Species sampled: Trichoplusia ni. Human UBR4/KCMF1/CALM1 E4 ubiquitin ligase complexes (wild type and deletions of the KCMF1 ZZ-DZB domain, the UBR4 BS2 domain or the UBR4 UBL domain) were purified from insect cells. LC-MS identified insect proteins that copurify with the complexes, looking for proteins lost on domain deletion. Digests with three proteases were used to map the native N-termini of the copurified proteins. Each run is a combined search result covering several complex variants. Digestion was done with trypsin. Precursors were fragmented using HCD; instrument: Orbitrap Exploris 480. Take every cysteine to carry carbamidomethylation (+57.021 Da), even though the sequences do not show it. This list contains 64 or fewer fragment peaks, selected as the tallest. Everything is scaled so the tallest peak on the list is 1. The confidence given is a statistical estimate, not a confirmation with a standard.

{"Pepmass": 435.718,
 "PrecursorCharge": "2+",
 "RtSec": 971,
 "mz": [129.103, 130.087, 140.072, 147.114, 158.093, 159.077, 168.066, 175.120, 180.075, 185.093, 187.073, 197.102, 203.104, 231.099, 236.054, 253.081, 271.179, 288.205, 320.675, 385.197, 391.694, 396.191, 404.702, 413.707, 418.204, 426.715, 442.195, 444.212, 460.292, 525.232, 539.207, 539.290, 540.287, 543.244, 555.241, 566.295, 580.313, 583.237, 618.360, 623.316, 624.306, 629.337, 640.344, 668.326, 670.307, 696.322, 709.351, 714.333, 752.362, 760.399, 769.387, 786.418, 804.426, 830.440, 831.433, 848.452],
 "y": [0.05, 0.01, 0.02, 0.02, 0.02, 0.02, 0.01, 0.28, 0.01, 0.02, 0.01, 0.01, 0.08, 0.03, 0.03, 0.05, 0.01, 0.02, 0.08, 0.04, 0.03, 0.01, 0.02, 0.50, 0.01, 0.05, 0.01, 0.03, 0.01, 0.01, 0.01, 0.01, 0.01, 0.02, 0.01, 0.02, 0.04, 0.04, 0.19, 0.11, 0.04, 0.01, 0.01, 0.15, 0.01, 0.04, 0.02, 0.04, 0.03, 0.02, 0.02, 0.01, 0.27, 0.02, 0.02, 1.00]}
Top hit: TEGTATIR with a sodium ion in place of a proton (+21.982 Da); the site is not settled - 90%
Peak assignments: 158.093 y1-NH3, 175.120 y1, 253.081 b2, 271.179 y2-NH3, 288.205 y2, 385.197 y7++, 426.715 precursor-H2O++, 460.292 y4, 555.241 a6, 583.237 b6, 618.360 y6, 668.326 a7, 696.322 b7, 752.362 y7-NH3, 769.387 y7